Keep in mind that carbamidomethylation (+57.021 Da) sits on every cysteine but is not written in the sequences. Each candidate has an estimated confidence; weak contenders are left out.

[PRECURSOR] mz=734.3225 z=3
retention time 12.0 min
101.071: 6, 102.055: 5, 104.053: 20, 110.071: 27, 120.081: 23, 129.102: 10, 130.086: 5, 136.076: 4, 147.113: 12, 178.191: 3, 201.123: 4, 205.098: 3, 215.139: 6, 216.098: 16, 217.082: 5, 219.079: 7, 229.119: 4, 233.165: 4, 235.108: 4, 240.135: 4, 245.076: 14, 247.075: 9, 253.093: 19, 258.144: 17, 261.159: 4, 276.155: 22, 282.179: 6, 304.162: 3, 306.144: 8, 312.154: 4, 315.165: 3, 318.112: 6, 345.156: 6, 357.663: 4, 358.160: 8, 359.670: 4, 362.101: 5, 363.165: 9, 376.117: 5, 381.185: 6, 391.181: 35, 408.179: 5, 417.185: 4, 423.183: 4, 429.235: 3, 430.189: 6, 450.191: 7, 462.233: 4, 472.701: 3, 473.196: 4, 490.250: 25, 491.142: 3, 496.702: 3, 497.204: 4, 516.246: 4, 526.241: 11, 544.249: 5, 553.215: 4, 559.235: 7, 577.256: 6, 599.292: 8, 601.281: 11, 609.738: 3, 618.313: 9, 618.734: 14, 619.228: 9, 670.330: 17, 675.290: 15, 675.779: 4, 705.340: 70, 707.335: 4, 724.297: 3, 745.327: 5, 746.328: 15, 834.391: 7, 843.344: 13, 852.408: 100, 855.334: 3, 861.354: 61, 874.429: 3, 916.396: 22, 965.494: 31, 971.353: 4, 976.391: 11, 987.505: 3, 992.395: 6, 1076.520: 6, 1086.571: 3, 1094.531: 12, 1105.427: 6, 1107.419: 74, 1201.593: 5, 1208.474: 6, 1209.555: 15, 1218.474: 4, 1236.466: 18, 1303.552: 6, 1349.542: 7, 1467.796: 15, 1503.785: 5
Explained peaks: {"147.11": "y1", "276.16": "y2", "391.18": "y3", "490.25": "y4", "618.31": "y5", "705.34": "y6", "852.41": "y7", "965.49": "y8", "1094.53": "y9", "1209.56": "y10", "253.09": "b2", "381.19": "b3", "544.25": "b4", "675.29": "b5", "746.33": "b6", "861.35": "b7", "992.40": "b8", "496.70": "b8 2+", "1107.42": "b9", "1236.47": "b10", "618.73": "b10 2+", "1349.54": "b11", "129.10": "y1-H2O", "130.09": "y1-NH3", "258.14": "y2-H2O", "601.28": "y5-NH3", "834.39": "y7-H2O", "1076.52": "y9-H2O", "526.24": "b4-H2O", "843.34": "b7-H2O", "1208.47": "a10", "216.10": "int(SQ)", "217.08": "int(DE-CO)", "219.08": "int(DM-CO)", "233.17": "int(LF-CO)", "235.11": "int(FS)", "245.08": "int(DE)", "247.08": "int(DM)", "261.16": "int(LF)", "315.17": "int(SQV)", "318.11": "int(MAD)", "345.16": "int(FSQ-H2O)", "358.16": "int(DEL)", "362.10": "int(DMD)", "363.17": "int(FSQ)", "376.12": "int(MDE)", "462.23": "int(FSQV)", "491.14": "int(DMDE)", "101.07": "imm. Q", "102.06": "imm. E", "104.05": "imm. M", "110.07": "imm. H", "120.08": "imm. F", "136.08": "imm. Y", "497.20": "b8 2+ 13C"}
Putative peptide: HDKYMADMDELFSQVDEK
Confidence: 99%
Lower-ranked matches: n/a
Mods: none | Monoisotopic mass: 2199.9453 Da | Mass error: +0.2 ppm | Matched intensity: 77% | Precursor neutral mass: 2199.946 Da | Order not shown by the fragments: H1-D2

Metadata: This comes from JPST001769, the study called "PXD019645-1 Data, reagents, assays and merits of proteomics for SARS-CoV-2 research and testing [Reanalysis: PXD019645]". The data also served to build spectral libraries for DIA and PRM assays of SARS-CoV-2 proteins. For digestion, trypsin was used. Mass spectrometer: Orbitrap Fusion Lumos.